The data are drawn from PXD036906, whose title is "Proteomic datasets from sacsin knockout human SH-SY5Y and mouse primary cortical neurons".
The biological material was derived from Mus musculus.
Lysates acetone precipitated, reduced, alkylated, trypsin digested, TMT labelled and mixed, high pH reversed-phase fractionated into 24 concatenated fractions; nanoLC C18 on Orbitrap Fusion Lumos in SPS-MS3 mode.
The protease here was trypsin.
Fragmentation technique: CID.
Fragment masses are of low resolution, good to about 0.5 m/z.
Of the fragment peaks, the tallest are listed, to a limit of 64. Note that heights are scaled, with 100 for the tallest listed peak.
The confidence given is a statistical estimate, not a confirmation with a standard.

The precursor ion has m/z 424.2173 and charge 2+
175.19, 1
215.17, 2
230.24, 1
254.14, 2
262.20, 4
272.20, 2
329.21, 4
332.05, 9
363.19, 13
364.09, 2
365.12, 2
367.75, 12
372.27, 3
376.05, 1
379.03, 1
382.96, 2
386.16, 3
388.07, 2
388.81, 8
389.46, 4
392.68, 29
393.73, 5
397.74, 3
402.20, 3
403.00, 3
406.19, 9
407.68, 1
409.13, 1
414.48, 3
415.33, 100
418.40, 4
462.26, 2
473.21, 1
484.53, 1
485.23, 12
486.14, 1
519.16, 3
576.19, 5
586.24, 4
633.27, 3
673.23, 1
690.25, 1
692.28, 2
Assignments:
y2	262.20
y3	363.19
y4	462.26
y5	519.16
y6	576.19
y7	633.27
y8(2+)	367.75
b3	272.20
b4	329.21
b5	386.16
b6	485.23
b7	586.24
precursor-H2O(2+)	415.33
y3 13C	364.09
b6 13C	486.14
Best match: [Acetyl]-ATGGGVTSR - 99%
Modified residues: acetylation on the N-terminus | Molecular formula: C33H58N12O14 | Theoretical neutral mass: 846.4195 Da | Matched intensity: 62% | Bond coverage: 7 of 8 | From protein: DnaJ homolog subfamily C member 15 (Dnajc15, Q78YY6) | Taxon: Mus musculus | Neutral mass: 846.420 Da | Order not fixed by the main ion series: S8-R9